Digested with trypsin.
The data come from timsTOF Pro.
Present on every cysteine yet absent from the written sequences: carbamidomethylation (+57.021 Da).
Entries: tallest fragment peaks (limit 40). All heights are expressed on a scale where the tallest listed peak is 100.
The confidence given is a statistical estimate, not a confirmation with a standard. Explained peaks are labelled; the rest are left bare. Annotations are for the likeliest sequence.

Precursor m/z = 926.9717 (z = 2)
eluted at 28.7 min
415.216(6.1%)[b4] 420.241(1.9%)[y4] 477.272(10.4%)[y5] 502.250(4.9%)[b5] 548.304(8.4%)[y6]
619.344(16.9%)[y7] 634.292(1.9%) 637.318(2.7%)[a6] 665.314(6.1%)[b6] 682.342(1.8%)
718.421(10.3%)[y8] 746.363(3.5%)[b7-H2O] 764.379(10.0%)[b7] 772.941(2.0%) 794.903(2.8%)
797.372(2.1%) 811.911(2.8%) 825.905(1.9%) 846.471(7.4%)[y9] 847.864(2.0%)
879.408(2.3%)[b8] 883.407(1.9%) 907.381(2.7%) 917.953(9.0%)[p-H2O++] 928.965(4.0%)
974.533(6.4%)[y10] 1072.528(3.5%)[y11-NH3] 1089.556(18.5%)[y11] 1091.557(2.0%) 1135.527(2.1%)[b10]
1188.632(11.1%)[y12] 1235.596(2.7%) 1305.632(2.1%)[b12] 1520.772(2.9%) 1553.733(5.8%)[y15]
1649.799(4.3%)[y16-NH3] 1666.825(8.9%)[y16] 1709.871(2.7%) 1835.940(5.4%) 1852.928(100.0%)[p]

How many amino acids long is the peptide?
Residues: 18.

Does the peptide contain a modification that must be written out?
None.

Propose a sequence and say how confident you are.
SVLDSYVDQQVAAGTATK, 0.99

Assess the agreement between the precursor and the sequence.
The deviation from the calculated m/z of 926.9680 is +4.0 ppm.

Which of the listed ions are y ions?
y4, y5, y6, y7, y8, y9, y10, y11, y12, y15 and y16.

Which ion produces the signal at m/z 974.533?
For m/z 974.533, the assignment is y10: the last 10 residues (QQVAAGTATK), charge 1+.

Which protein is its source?
2-oxoglutarate dehydrogenase, mitochondrial (L914_16211, W2MLJ0), residues 544 to 561 (shared; other genes: 1).